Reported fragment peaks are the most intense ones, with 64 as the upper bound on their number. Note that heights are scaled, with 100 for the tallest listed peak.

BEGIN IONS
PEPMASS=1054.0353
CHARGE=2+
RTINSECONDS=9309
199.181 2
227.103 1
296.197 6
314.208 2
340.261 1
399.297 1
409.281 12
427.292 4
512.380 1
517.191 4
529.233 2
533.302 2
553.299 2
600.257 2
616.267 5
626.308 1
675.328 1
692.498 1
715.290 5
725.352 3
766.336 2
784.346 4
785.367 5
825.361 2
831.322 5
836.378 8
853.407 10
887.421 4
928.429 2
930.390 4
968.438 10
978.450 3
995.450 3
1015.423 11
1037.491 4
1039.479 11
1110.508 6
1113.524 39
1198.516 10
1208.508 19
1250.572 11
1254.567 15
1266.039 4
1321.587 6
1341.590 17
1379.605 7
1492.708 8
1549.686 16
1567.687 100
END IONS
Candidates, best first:
1) LLLSIPESGSAADQGDTTFGK - 99%
PTMs: none | Matched intensity: 58% | Measured neutral mass: 2106.056 Da | Stretches of unproven order: P6-E7, G9-S10, G15-D16, T17-K21
Ions assigned: y5 553.30, y7 725.35, y8 853.41, y9 968.44, y10 1039.48, y11 1110.51, y13 1254.57, y14 1341.59, y16 1567.69, y16++ 784.35, b3 340.26, b4 427.29, y8-NH3 836.38, y16-H2O 1549.69, b4-H2O 409.28, a2 199.18, a4 399.30, internal-PE 227.10, internal-LLS-H2O 296.20, internal-LLS 314.21

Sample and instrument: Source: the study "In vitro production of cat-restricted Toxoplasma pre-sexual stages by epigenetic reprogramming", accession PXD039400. Organisms in this study: Homo sapiens and Toxoplasma gondii RH. Sample details: strain: RH AP2XII-1 mAID / AP2XI-2 mAID; material: infected human foreskin fibroblast cells; genotype: AP2XII-1 and AP2XI-2 conditional double knockdown (auxin-inducible degron); treatment: indole-3-acetic acid (AP2 depletion); time: 48 h; medium: DMEM with 10% fetal bovine serum. Proteins were proteolysed with trypsin. These spectra were measured on Q Exactive HF.